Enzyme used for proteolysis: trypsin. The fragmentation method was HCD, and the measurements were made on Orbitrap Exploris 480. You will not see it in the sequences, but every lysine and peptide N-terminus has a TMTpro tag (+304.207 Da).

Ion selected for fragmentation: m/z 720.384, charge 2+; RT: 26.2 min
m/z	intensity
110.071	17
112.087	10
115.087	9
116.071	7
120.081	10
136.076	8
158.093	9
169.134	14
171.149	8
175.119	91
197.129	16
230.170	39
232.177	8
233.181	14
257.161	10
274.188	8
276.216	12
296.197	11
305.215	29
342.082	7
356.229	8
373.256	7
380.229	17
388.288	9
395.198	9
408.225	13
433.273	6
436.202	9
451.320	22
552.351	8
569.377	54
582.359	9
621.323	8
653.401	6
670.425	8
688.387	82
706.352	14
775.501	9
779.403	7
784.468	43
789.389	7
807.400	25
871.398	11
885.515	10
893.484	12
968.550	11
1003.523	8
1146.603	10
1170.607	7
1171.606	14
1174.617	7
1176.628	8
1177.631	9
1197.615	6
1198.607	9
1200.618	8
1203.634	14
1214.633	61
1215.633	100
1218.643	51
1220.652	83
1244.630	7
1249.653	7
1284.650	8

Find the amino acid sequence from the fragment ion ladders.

With m/z 720.384 and charge 2+, the precursor has a neutral mass of 1438.753 Da.

y-ion series, C-terminus onward, starting at 19.018 (water plus a proton):
y1 175.119: +156.101 = R
y2 274.188: +99.069 = V
y3 373.256: +99.068 = V
y5 569.377: +196.121 = perhaps P + V (order unknown)
y6 670.425: +101.048 = T
y7 784.468: +114.043 = N
y8 885.515: +101.047 = T
Subtracting the last y ion from MH+: 554.25 = perhaps C + M(+15.99), after taking off the terminal +304.21 (order unknown)

b ladder as read from the N-terminus, with a proton (1.007) as the base:
b1 408.225: +407.218 = C with the terminal +304.21
b? 871.398: +463.173 = a gap of unknown composition

Joining the ladders at b 408.225 and y 885.515: 147.03 = M(+15.99)

Result: CM(+15.99)TNT[196.121]VVR, incomplete where a mass is shown.

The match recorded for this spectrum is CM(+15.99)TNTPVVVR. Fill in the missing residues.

- PV: calculated 196.121, observed 196.121
The peptide's calculated mass is 1438.760 Da.

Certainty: confident, 99%
Fragment ions: 175.119 y1, 274.188 y2, 373.256 y3, 569.377 y5, 670.425 y6, 784.468 y7, 885.515 y8, 408.225 b1, 871.398 b5, 158.093 y1-NH3, 257.161 y2-NH3, 356.229 y3-NH3, 552.351 y5-NH3, 653.401 y6-NH3, 968.550 y9-CH4SO, 706.352 b4-CH4SO, 807.400 b5-CH4SO, 1003.523 b7-CH4SO, 380.229 a1, 688.387 parent-CH4SO 2+, 296.197 internal-PVV, 112.087 imm(R-NH3), 305.215 intact tag